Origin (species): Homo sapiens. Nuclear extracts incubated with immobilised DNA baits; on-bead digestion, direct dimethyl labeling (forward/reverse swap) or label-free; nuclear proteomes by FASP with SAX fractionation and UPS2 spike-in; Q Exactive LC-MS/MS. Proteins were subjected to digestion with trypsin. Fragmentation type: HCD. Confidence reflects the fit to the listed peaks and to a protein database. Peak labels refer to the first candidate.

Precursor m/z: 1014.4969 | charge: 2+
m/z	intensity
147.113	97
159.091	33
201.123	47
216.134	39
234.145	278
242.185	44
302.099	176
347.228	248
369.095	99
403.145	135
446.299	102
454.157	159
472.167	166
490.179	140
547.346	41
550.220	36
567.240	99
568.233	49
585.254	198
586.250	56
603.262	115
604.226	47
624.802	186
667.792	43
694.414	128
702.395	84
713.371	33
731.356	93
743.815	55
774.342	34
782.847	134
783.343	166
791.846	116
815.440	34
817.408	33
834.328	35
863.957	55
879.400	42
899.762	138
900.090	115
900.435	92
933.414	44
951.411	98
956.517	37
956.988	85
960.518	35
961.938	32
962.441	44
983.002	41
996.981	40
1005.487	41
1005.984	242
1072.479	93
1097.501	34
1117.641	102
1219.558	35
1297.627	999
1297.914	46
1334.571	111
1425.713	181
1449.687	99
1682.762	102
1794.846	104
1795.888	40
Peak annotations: {"147.11": "y1", "201.12": "int SL", "216.13": "y2-H2O", "234.15": "y2", "242.19": "int LK", "302.10": "b3", "347.23": "y3", "403.15": "b4", "446.30": "y4", "472.17": "b5-H2O", "490.18": "b5", "547.35": "y5", "585.25": "b6-H2O", "603.26": "b6", "604.23": "int PEDFD", "667.79": "b12++", "694.41": "y6", "713.37": "y12++", "731.36": "b7", "782.85": "b14-H2O++", "783.34": "b14-NH3++", "791.85": "b14++", "863.96": "y15++", "956.52": "y8", "956.99": "y17++", "1005.49": "precursor-H2O++", "1005.98": "precursor-NH3++", "1072.48": "b10", "1219.56": "b11", "1297.63": "y11", "1334.57": "b12", "1425.71": "y12", "1794.85": "b16"}
Best match: N(deam)GETSLKPEDFDFTVLSK (confidence 0.99)
Monoisotopic mass: 2026.9735 Da
Mass error: +2.8 ppm
Explained intensity: 68%
Bond coverage: 14 of 17
From protein: Methyl-CpG-binding domain protein 4 (MBD4, O95243)
Protein positions: 131-148
Protein's organism: Homo sapiens
Observed mass: 2026.979 Da
Order taken from the database: G2-E3, P8-D10